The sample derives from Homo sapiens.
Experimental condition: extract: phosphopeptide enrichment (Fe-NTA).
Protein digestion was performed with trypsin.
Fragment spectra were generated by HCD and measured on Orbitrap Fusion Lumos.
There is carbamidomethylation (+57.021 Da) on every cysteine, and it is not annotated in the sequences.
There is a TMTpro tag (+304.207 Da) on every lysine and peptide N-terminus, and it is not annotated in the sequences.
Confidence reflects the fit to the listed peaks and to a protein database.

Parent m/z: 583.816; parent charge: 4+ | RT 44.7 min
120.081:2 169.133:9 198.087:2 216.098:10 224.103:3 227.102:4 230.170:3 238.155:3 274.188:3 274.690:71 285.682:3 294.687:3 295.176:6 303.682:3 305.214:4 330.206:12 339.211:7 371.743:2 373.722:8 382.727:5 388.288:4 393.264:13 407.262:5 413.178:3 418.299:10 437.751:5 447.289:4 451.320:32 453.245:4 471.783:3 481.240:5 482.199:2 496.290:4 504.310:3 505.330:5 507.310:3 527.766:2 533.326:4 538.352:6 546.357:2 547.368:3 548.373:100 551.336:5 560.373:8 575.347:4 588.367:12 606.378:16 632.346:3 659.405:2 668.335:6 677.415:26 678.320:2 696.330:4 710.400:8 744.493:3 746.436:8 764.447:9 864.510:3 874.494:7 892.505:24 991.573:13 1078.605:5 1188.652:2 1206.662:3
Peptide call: ISTASQVSQGTGS(+79.97)PVPK (0.98)
Chemical formula: C85[13C]14H169N22[15N]4O35P
Theoretical neutral mass: 2331.2332 Da
Explained intensity: 67%
Bonds covered: 12 of 16
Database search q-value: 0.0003
Source protein: YEATS domain-containing protein 2 (YEATS2, Q9ULM3)
Position in protein: 524-540
Protein's organism: Homo sapiens
Neutral mass: 2331.235 Da
Annotated peaks: 548.373 [y2], 274.690 [y2^2], 451.320 [y1], 677.415 [b4], 892.505 [b6], 606.378 [b3], 991.573 [b7], 588.367 [b3-H2O], 418.299 [b1], 216.098 [internal SQ], 764.447 [b5], 746.436 [b5-H2O], 874.494 [b6-H2O], 1078.605 [b8], 407.262 [y5-H3PO4^2], 505.330 [b2], 305.214 [tag ion], 744.493 [y4], 864.510 [a6], 1206.662 [b9], 1188.652 [b9-H2O], 659.405 [b4-H2O], 198.087 [internal SQ-H2O]